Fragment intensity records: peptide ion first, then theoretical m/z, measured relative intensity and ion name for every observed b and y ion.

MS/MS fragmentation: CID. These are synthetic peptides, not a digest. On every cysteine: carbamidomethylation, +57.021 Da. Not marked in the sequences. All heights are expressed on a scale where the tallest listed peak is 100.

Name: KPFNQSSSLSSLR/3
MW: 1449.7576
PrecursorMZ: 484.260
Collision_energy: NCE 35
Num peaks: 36
175.1190 2 y_1
187.1153 1 b_3²⁺
188.1212 1 y_3²⁺
226.1550 3 b_2
231.6372 2 y_4²⁺
244.1368 1 b_4²⁺
288.1792 13 y_5²⁺
288.2030 13 y_2
308.1661 2 b_5²⁺
331.6952 4 y_6²⁺
351.6821 6 b_6²⁺
373.2234 2 b_3
375.2112 24 y_7²⁺
375.2350 24 y_3
395.1981 11 b_7²⁺
418.7273 3 y_8²⁺
438.7141 11 b_8²⁺
462.2671 100 y_4
487.2664 1 b_4
495.2562 18 b_9²⁺
538.7722 10 b_10²⁺
539.7780 9 y_10²⁺
575.3511 28 y_5
582.2882 1 b_11²⁺
613.3122 7 y_11²⁺
615.3250 3 b_5
638.8303 1 b_12²⁺
662.3832 20 y_6
702.3569 4 b_6
749.4152 7 y_7
789.3890 7 b_7
836.4472 1 y_8
876.4210 8 b_8
964.5058 1 y_9
989.5051 1 b_9
1078.5487 1 y_10

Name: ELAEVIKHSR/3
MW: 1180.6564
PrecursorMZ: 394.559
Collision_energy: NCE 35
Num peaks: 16
175.1190 2 y_1
200.1086 8 y_3²⁺
243.1339 9 b_2
262.1510 6 y_2
264.1561 13 y_4²⁺
314.1711 19 b_3
320.6981 24 y_5²⁺
370.2323 64 y_6²⁺
399.2099 7 y_3
434.7536 57 y_7²⁺
443.2137 1 b_4
460.7636 5 b_8²⁺
470.2722 100 y_8²⁺
527.3049 2 y_4
640.3889 2 y_5
655.3661 1 b_6

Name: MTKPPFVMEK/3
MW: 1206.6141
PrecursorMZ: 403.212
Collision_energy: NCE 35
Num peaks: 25
147.1128 3 y_1
181.0988 1 b_3²⁺
204.1016 1 y_3²⁺
229.6252 2 b_4²⁺
233.0954 7 b_2
253.6358 3 y_4²⁺
276.1554 1 y_2
278.1516 1 b_5²⁺
327.1700 2 y_5²⁺
351.6858 3 b_6²⁺
361.1904 2 b_3
407.1959 2 y_3
424.2227 7 y_7²⁺
458.2432 1 b_4
466.7403 2 b_8²⁺
488.2702 22 y_8²⁺
506.2643 9 y_4
531.2615 3 b_9²⁺
538.7941 100 y_9²⁺
555.2960 3 b_5
653.3327 2 y_5
702.3643 3 b_6
750.3855 1 y_6
801.4327 1 b_7
847.4382 19 y_7

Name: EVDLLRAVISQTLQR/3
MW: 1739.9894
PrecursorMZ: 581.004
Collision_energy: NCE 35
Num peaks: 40
175.1190 7 y_1
208.6344 1 y_3²⁺
229.1183 7 b_2
259.1583 2 y_4²⁺
303.1775 27 y_2
323.1876 6 y_5²⁺
344.1452 1 b_3
363.7109 1 b_6²⁺
366.7036 28 y_6²⁺
399.2294 7 b_7²⁺
416.2616 43 y_3
423.2456 37 y_7²⁺
448.7636 32 b_8²⁺
457.2293 4 b_4
472.7798 4 y_8²⁺
505.3057 29 b_9²⁺
508.2984 6 y_9²⁺
517.3093 61 y_4
548.8217 14 b_10²⁺
570.3134 16 b_5
586.3489 6 y_10²⁺
612.8510 11 b_11²⁺
642.8909 40 y_11²⁺
645.3679 41 y_5
663.3748 20 b_12²⁺
699.4330 14 y_12²⁺
719.9169 16 b_13²⁺
726.4145 3 b_6
732.3999 94 y_6
756.9465 100 y_13²⁺
783.9461 18 b_14²⁺
797.4516 11 b_7
806.4807 3 y_14²⁺
845.4839 79 y_7
896.5200 17 b_8
944.5524 1 y_8
1009.6041 10 b_9
1015.5895 2 y_9
1096.6361 2 b_10
1224.6947 1 b_11

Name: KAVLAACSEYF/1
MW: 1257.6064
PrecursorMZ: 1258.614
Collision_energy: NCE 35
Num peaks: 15
412.2918 1 b_4
458.1922 1 y_3
483.3289 6 b_5
545.2242 1 y_4
554.3661 10 b_6
705.2549 1 y_5
714.3967 12 b_7
776.2920 1 y_6
801.4287 9 b_8
847.3291 2 y_7
930.4713 43 b_9
960.4131 4 y_8
1059.4816 2 y_9
1093.5347 100 b_10
1130.5187 1 y_10

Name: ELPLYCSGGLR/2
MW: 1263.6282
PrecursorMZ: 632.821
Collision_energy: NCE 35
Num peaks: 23
243.1339 3 b_2
245.1426 1 y_5²⁺
288.2030 2 y_2
325.1580 1 y_6²⁺
340.1867 1 b_3
345.2245 1 y_3
402.2459 3 y_4
406.6896 1 y_7²⁺
453.2708 1 b_4
489.2780 5 y_5
511.7580 100 y_9²⁺
568.3000 1 y_10²⁺
616.3341 3 b_5
649.3086 13 y_6
776.3647 1 b_6
812.3719 9 y_7
863.3968 1 b_7
920.4182 1 b_8
925.4560 1 y_8
977.4397 2 b_9
1022.5088 9 y_9
1090.5238 3 b_10
1135.5929 1 y_10

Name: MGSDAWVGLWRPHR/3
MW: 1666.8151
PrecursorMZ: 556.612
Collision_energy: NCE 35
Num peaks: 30
175.1190 2 y_1
189.0692 3 b_2
205.1190 1 y_3²⁺
276.1013 2 b_3
283.1695 1 y_4²⁺
312.1779 1 y_2
376.2092 1 y_5²⁺
391.1282 4 b_4
409.2306 3 y_3
432.7512 3 y_6²⁺
461.2619 10 y_7²⁺
462.1653 7 b_5
510.7961 15 y_8²⁺
565.3317 1 y_4
603.8358 31 y_9²⁺
630.3032 3 b_11²⁺
639.3544 21 y_10²⁺
648.2446 2 b_6
696.8678 20 y_11²⁺
740.3839 35 y_12²⁺
747.3130 4 b_7
747.3589 4 b_13²⁺
751.4111 1 y_5
768.8946 100 y_13²⁺
804.3345 1 b_8
864.4951 1 y_6
917.4186 1 b_9
921.5166 1 y_7
1103.4979 1 b_10
1259.5990 1 b_11

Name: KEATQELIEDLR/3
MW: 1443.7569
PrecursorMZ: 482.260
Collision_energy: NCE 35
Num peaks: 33
165.0946 1 b_3²⁺
175.1190 4 y_1
202.1186 1 y_3²⁺
258.1448 4 b_2
266.6399 3 y_4²⁺
279.6477 2 b_5²⁺
288.2030 8 y_2
323.1819 26 y_5²⁺
329.1819 2 b_3
344.1690 13 b_6²⁺
379.7240 13 y_6²⁺
400.7111 42 b_7²⁺
403.2299 19 y_3
430.2296 5 b_4
444.2453 5 y_7²⁺
457.2531 49 b_8²⁺
508.2746 1 y_8²⁺
521.7744 16 b_9²⁺
532.2725 100 y_4
558.2882 5 b_5
579.2878 7 b_10²⁺
594.3170 1 y_10²⁺
635.8299 2 b_11²⁺
645.3566 71 y_5
658.8383 1 y_11²⁺
687.3308 30 b_6
758.4407 6 y_6
800.4149 26 b_7
887.4833 2 y_7
913.4989 3 b_8
1042.5415 1 b_9
1116.5895 1 y_9
1157.5685 1 b_10

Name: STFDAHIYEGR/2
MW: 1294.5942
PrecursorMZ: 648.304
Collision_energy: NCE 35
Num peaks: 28
189.0870 1 b_2
232.1404 28 y_2
319.1689 1 y_5²⁺
330.1428 1 b_6²⁺
336.1554 1 b_3
361.1830 11 y_3
387.6983 14 y_6²⁺
423.2169 21 y_7²⁺
451.1823 10 b_4
468.2165 1 b_8²⁺
480.7303 18 y_8²⁺
522.2195 5 b_5
524.2463 100 y_4
532.7378 1 b_9²⁺
554.2645 75 y_9²⁺
561.2485 1 b_10²⁺
604.7884 18 y_10²⁺
637.3304 73 y_5
659.2784 26 b_6
772.3624 56 b_7
774.3893 90 y_6
845.4265 45 y_7
935.4258 12 b_8
960.4534 31 y_8
1064.4684 40 b_9
1107.5217 19 y_9
1121.4899 3 b_10
1208.5695 1 y_10

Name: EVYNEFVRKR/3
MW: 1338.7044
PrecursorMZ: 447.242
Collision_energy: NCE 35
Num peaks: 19
152.1106 1 y_2²⁺
175.1190 10 y_1
229.1183 2 b_2
230.1611 3 y_3²⁺
279.6954 5 y_4²⁺
303.2139 2 y_2
353.2296 28 y_5²⁺
392.1816 2 b_3
417.7509 21 y_6²⁺
459.3150 2 y_3
474.7723 44 y_7²⁺
556.3040 100 y_8²⁺
558.3834 1 y_4
583.3036 3 b_9²⁺
605.8382 3 y_9²⁺
705.4518 1 y_5
782.3356 1 b_6
834.4944 1 y_6
1037.5051 1 b_8

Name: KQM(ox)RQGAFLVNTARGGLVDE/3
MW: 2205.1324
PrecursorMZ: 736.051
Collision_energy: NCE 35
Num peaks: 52
257.1608 1 b_2
263.0874 11 y_2
280.6523 1 b_4²⁺
362.1558 3 y_3
373.1923 1 b_6²⁺
373.1956 1 y_7²⁺
404.1962 1 b_3
408.7109 3 b_7²⁺
408.7141 3 y_8²⁺
459.2380 1 y_9²⁺
475.2399 3 y_4
482.2451 8 b_8²⁺
516.2595 4 y_10²⁺
532.2613 3 y_5
538.7871 32 b_9²⁺
560.2973 3 b_4
565.7936 3 y_11²⁺
588.3214 43 b_10²⁺
589.2828 15 y_6
622.3357 3 y_12²⁺
645.3428 18 b_11²⁺
695.8666 14 b_12²⁺
695.8699 14 y_13²⁺
731.3852 1 b_13²⁺
731.3884 1 y_14²⁺
745.3774 6 b_6
745.3839 6 y_7
809.4357 19 b_14²⁺
816.4145 16 b_7
816.4210 16 y_8
837.9465 4 b_15²⁺
866.4572 13 b_16²⁺
901.9790 3 y_17²⁺
917.4687 15 y_9
922.9992 56 b_17²⁺
963.4829 10 b_8
972.5334 100 b_18²⁺
975.4967 7 y_18²⁺
1030.0469 31 b_19²⁺
1031.5116 61 y_10
1039.5260 21 y_19²⁺
1076.5670 3 b_9
1130.5801 16 y_11
1175.6354 2 b_10
1243.6641 4 y_12
1289.6783 1 b_11
1390.7260 1 b_12
1390.7325 1 y_13
1461.7631 1 b_13
1461.7697 1 y_14
1518.7911 1 y_15
1646.8496 1 y_16

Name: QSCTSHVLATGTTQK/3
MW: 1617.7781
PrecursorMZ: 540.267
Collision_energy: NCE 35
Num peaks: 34
216.0979 1 b_2
239.1370 1 y_4²⁺
275.1714 1 y_2
318.1716 2 y_6²⁺
351.1372 1 b_6²⁺
353.6901 2 y_7²⁺
376.1285 1 b_3
376.2191 1 y_3
400.6714 2 b_7²⁺
410.2322 1 y_8²⁺
457.2134 3 b_8²⁺
459.7664 3 y_9²⁺
477.1762 3 b_4
477.2667 3 y_4
492.7320 3 b_9²⁺
534.2882 100 y_5
564.2083 1 b_5
571.7666 4 b_11²⁺
571.8118 4 y_11²⁺
622.2904 5 b_12²⁺
622.3357 5 y_12²⁺
635.3359 11 y_6
672.8143 1 b_13²⁺
701.2672 1 b_6
702.3510 4 y_13²⁺
706.3730 15 y_7
736.8436 1 b_14²⁺
745.8670 2 y_14²⁺
800.3356 1 b_7
819.4570 9 y_8
913.4196 1 b_8
918.5255 1 y_9
984.4567 1 b_9
1344.6212 1 b_13